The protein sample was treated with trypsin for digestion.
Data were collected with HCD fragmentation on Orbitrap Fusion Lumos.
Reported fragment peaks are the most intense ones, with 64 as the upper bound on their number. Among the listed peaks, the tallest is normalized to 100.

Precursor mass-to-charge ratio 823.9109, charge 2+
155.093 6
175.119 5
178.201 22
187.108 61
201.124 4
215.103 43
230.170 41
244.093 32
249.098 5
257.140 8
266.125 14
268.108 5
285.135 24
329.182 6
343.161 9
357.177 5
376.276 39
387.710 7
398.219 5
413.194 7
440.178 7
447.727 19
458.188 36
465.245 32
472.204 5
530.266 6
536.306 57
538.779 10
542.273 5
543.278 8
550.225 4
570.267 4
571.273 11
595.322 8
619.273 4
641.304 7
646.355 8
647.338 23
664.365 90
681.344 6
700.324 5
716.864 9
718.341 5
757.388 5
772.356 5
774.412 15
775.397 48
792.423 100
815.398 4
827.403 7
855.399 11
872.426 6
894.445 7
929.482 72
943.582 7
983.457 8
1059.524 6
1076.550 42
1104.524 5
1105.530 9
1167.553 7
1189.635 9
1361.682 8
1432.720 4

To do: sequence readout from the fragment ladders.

The neutral mass calculated from the precursor m/z 823.9109 and charge 2+ is 1645.807 Da.

Reading the y ions from the C-terminus, with water plus a proton (19.018) as the start:
y1 376.276: +357.258 = K(+229.16)
y2 536.306: +160.030 = C(+57.02)
y3 664.365: +128.059 = Q
y4 792.423: +128.058 = Q
y5 929.482: +137.059 = H
y6 1076.550: +147.068 = F
y7 1189.635: +113.085 = L/I
y9 1361.682: +172.047 = perhaps D + G (order unknown)
y10 1432.720: +71.038 = A
Delta mass, final y ion to intact peptide (MH+): 214.09 = perhaps D + V (order unknown)

b ladder (N-terminus first), start = proton (1.007):
b2 215.103: +214.096 = perhaps D + V (order unknown)
b? 343.161: +128.058 = perhaps Q, or A + G (order unknown)
b? 458.188: +115.027 = D
b? 571.273: +113.085 = L/I
b? 718.341: +147.068 = F
b? 855.399: +137.058 = H
b? 983.457: +128.058 = Q
What is left from the last b ion to MH+ less water: 645.35 = an unassigned stretch

The complement of y 1361.682 lies 57.02 from b 343.161: G

From these steps alone: [214.096]AGDLFHQQC[Carbamidomethyl]K[TMT6plex]. Read L as L or I.

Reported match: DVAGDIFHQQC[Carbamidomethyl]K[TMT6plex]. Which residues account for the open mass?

Gap 214.096 -> DV (214.095)
Peptide mass: 1645.809 Da (calculated).

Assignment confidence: 0.99
Labelled peaks:
376.276	y1
536.306	y2
664.365	y3
792.423	y4
929.482	y5
1076.550	y6
538.779	y6++
1189.635	y7
595.322	y7++
1361.682	y9
681.344	y9++
1432.720	y10
716.864	y10++
215.103	b2
343.161	b4
458.188	b5
571.273	b6
718.341	b7
855.399	b8
983.457	b9
646.355	y3-H2O
647.338	y3-NH3
774.412	y4-H2O
775.397	y4-NH3
1059.524	y6-NH3
530.266	y6-NH3++
757.388	y11-H2O++
440.178	b5-H2O
700.324	b7-H2O
187.108	a2
543.278	a6
827.403	a8
815.398	parent-NH3++
244.093	AGD internal
257.140	FH-CO internal
266.125	HQ internal
285.135	FH internal
357.177	AGDI internal
398.219	IFH internal
413.194	FHQ internal
230.170	cleaved tag